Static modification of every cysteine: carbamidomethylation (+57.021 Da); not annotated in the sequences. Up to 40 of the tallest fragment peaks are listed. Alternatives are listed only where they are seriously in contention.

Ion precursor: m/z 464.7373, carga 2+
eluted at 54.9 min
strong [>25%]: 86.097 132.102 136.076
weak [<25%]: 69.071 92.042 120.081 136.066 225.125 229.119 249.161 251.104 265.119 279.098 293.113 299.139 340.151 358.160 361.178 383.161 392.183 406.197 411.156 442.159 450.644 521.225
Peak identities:
132.102	y(1)
293.113	b(2)
406.197	b(3)
521.225	b(4)
265.119	a(2)
229.119	int. LD
251.104	int. DY-CO
279.098	int. DY
340.151	int. ELD-H2O
358.160	int. ELD
392.183	int. LDY
86.097	immonium L/I
136.076	immonium Y
Top candidate: YELDYIL
Estimated confidence: very likely
Close rivals: none found
Mods: none
Formula: C45H65N7O14
Calculated mass: 927.4589 Da
Intensity explained: 90%
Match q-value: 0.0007
From protein: Splicing factor 3B subunit 1 (SF3B1, O75533)
Species: Homo sapiens

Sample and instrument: Organism of origin: Homo sapiens. Conditions of this sample: strain: Flp-In T-REx HEK293; material: cell lysate; genotype: stable expression of EGFP-CALCOCO1; treatment: bait: EGFP-CALCOCO1; extract: GFP immunoprecipitate. Digestion: trypsin. MS/MS on Q Exactive, fragmentation by HCD.